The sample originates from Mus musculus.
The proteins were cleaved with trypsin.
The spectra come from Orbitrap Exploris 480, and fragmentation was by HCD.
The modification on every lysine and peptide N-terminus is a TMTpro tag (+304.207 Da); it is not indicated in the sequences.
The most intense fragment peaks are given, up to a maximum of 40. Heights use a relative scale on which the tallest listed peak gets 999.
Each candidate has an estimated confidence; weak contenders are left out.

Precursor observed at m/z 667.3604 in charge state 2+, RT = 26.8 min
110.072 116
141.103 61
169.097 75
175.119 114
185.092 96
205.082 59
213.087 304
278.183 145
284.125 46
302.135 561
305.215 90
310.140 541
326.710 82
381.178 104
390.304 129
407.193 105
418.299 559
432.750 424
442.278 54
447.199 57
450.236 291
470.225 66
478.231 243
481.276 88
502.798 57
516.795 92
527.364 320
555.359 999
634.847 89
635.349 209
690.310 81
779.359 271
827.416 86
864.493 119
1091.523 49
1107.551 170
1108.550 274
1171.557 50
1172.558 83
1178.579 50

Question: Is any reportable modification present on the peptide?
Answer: No modification to report.

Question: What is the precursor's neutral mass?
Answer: Using (m/z − 1.00728) × 2, the mass is 1332.706 Da.

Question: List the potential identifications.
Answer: LHPPDPAPDA [confident, 99%]

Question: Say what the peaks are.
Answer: {"imm(H)": 110.072, "int(PA-CO)": 141.103, "int(PA)": 169.097, "int(PD-CO)": 185.092, "y2+": 205.082, "int(PD)": 213.087, "y3-H2O+": 284.125, "y3+": 302.135, "whole tag": 305.215, "int(PPD)": 310.140, "int(PDPA)": 381.178, "a1+": 390.304, "int(PPDP)": 407.193, "b1+": 418.299, "b5++": 432.750, "int(HPPD)": 447.199, "y5+": 470.225, "int(PPDPA)": 478.231, "b6++": 481.276, "b7++": 516.795, "a2+": 527.364, "b2+": 555.359, "y8+": 779.359, "b5+": 864.493}

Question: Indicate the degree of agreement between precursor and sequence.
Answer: Theoretical m/z 667.3572; mass error +4.8 ppm.

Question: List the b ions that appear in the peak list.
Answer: b1, b2, b5, b6 and b7.

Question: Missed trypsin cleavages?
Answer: Zero.

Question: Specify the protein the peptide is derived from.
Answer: Large ribosomal subunit protein uL10m (Mrpl10, Q3TBW2), residues 253 to 262.